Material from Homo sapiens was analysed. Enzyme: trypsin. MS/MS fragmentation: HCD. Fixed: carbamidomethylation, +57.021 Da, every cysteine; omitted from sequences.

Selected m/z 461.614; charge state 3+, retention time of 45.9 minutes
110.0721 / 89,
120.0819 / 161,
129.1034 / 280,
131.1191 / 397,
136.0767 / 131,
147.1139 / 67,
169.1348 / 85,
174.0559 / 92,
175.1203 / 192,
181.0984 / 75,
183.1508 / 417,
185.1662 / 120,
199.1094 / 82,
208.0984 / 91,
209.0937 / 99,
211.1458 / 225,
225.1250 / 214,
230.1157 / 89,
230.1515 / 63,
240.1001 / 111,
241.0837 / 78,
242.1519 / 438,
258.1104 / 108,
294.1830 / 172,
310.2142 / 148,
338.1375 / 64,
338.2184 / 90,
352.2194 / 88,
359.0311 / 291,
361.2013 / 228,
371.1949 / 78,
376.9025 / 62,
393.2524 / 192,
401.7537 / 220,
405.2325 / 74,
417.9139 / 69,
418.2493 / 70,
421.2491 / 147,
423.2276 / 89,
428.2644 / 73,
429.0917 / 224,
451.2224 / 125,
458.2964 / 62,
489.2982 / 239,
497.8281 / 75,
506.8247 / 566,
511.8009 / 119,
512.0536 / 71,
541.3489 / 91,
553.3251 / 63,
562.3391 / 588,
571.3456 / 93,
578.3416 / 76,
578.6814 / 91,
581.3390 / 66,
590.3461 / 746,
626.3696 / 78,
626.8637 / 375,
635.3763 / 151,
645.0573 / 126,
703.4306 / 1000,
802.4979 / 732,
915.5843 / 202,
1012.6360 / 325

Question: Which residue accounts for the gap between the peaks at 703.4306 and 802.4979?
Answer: The step is 99.0673; valine (V) has residue mass 99.0684 and matches it.

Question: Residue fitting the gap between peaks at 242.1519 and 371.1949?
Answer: A gap of 129.0430 fits glutamate (E), residue mass 129.0426.

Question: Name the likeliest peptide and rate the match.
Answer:
1. LQEPIVLTKWR (confidence 0.99)

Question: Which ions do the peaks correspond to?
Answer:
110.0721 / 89 none,
120.0819 / 161 none,
129.1034 / 280 none,
131.1191 / 397 none,
136.0767 / 131 none,
147.1139 / 67 none,
169.1348 / 85 none,
174.0559 / 92 none,
175.1203 / 192 y1,
181.0984 / 75 none,
183.1508 / 417 int. PI-CO,
185.1662 / 120 none,
199.1094 / 82 none,
208.0984 / 91 none,
209.0937 / 99 none,
211.1458 / 225 int. PI,
225.1250 / 214 b2-NH3,
230.1157 / 89 int. QE-CO,
230.1515 / 63 int. TK,
240.1001 / 111 int. QE-H2O,
241.0837 / 78 none,
242.1519 / 438 b2,
258.1104 / 108 int. QE,
294.1830 / 172 none,
310.2142 / 148 int. PIV,
338.1375 / 64 none,
338.2184 / 90 y8+++,
352.2194 / 88 y5++,
359.0311 / 291 none,
361.2013 / 228 y2,
371.1949 / 78 b3,
376.9025 / 62 none,
393.2524 / 192 none,
401.7537 / 220 y6++,
405.2325 / 74 none,
417.9139 / 69 none,
418.2493 / 70 none,
421.2491 / 147 none,
423.2276 / 89 none,
428.2644 / 73 none,
429.0917 / 224 none,
451.2224 / 125 b4-NH3,
458.2964 / 62 y7++,
489.2982 / 239 y3,
497.8281 / 75 none,
506.8247 / 566 y8++,
511.8009 / 119 none,
512.0536 / 71 none,
541.3489 / 91 none,
553.3251 / 63 none,
562.3391 / 588 y9-H2O++,
571.3456 / 93 y9++,
578.3416 / 76 none,
578.6814 / 91 none,
581.3390 / 66 b5,
590.3461 / 746 y4,
626.3696 / 78 y10-H2O++,
626.8637 / 375 y10-NH3++,
635.3763 / 151 y10++,
645.0573 / 126 none,
703.4306 / 1000 y5,
802.4979 / 732 y6,
915.5843 / 202 y7,
1012.6360 / 325 y8